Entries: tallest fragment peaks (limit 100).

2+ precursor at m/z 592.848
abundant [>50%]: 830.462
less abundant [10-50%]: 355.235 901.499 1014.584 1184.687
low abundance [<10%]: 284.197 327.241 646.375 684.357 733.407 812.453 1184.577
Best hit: AVIAPSGVEK[hydroxyisobutyryl]K
Confidence: probable
Mods: hydroxyisobutyrylation on K10; Molecular formula: C53H93N13O17; Monoisotopic mass: 1183.6812 Da; Backbone bonds with an ion: 5 of 10; Protein match: NADH dehydrogenase [ubiquinone] 1 beta subcomplex subunit 11, mitochondrial (Ndufb11, O09111); Species: Mus musculus; Measured neutral mass: 1183.681 Da
Explained peaks:
284.197: b3
327.241: a4
355.235: b4
646.375: y5
684.357: internal-PSGVEK[hydroxyisobutyryl]
733.407: y6
812.453: y7-H2O
830.462: y7
901.499: y8
1014.584: y9
1184.687: precursor

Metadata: The sample was prepared from Mus musculus. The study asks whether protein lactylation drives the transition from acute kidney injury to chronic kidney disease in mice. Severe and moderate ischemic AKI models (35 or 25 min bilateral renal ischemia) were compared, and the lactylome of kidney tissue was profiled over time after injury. Experimental condition: material: kidney. For digestion, trypsin was used. Instrument used: timsTOF Pro. Where isotope peaks gave a fragment's charge, it was converted to its singly charged m/z.